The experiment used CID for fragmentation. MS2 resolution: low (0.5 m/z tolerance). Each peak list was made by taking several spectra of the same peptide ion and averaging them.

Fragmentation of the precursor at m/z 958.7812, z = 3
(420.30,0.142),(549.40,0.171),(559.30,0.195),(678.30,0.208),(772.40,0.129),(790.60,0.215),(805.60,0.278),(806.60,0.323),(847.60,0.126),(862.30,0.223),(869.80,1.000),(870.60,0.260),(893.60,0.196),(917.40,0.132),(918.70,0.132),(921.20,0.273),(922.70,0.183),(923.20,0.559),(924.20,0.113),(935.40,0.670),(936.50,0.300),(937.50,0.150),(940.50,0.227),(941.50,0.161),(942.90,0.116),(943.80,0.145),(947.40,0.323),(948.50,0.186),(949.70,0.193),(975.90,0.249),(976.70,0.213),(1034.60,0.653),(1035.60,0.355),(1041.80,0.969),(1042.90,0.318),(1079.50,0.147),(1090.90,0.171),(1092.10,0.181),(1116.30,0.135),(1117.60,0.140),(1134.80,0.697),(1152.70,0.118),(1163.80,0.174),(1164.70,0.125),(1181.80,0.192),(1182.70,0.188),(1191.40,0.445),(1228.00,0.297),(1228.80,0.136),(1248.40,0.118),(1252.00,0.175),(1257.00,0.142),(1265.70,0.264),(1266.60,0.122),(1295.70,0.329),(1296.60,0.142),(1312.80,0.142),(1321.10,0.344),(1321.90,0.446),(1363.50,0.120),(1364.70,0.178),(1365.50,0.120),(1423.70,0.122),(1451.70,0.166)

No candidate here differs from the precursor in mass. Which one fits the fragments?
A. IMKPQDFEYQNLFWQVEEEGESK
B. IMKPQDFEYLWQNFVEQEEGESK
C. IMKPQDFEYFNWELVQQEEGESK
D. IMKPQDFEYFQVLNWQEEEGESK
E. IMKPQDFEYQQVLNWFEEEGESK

Answer: B (IMKPQDFEYLWQNFVEQEEGESK). The counts of b and y ions that match are 14 for A, 24 for B, 15 for C, 14 for D and 13 for E.

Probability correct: 0.99
Fragment annotation:
420.30: y4
549.40: y5
678.30: y6
790.60: b12²⁺
805.60: y13²⁺
806.60: y7
847.60: b13²⁺
862.30: y14²⁺
921.20: b14²⁺ or y22³⁺
935.40: y8
936.50: y8 isotope
943.80: y15²⁺
1034.60: y9
1035.60: y9 isotope
1152.70: b9
1163.80: b18²⁺
1252.00: y20²⁺
1257.00: b20²⁺
1265.70: b10
1266.60: b10 isotope
1295.70: y11
1296.60: y11 isotope
1321.10: b21²⁺
1364.70: b22²⁺
1423.70: y12
1451.70: b11